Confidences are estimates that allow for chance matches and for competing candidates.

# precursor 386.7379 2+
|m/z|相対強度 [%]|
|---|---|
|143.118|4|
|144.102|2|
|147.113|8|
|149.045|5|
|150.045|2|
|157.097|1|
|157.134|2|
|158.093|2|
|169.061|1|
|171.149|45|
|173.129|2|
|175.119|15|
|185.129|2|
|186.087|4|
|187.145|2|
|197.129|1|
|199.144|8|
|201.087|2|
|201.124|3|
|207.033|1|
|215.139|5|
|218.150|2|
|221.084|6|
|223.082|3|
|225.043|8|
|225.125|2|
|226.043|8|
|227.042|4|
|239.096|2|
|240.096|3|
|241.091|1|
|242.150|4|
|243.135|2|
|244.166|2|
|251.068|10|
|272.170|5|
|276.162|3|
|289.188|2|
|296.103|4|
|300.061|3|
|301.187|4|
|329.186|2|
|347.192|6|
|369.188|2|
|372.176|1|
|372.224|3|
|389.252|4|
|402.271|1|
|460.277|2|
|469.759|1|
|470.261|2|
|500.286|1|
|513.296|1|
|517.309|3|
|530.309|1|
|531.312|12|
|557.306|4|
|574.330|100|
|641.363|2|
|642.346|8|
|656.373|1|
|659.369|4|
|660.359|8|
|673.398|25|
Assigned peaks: internal-VG = 157.097 | y1-NH3 = 158.093 | a2 = 171.149 | y1 = 175.119 | internal-GQ = 186.087 | internal-LT-CO = 187.145 | internal-LT-H2O = 197.129 | b2 = 199.144 | internal-LT = 215.139 | internal-QL = 242.150 | y3-NH3 = 372.224 | y3 = 389.252 | y4-NH3 = 500.286 | y4 = 517.309 | y5-NH3 = 557.306 | y5 = 574.330 | y6-NH3 = 656.373 | y6 = 673.398
Candidate: VVGQLTR (high)
Calculated mass: 771.4603 Da | Explained intensity: 59% | Bond coverage: 5 of 6 | Protein match: PRKC apoptosis WT1 regulator protein (PAWR, Q96IZ0) | Organism: Homo sapiens | Precursor neutral mass: 771.461 Da

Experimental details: Source organism: Homo sapiens. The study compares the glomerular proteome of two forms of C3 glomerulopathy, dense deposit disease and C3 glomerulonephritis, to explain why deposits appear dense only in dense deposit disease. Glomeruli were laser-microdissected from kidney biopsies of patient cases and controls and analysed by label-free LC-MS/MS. The sample: material: laser-microdissected glomeruli (FFPE kidney biopsy); clinical group: C3 glomerulonephritis. Proteins were proteolysed with trypsin.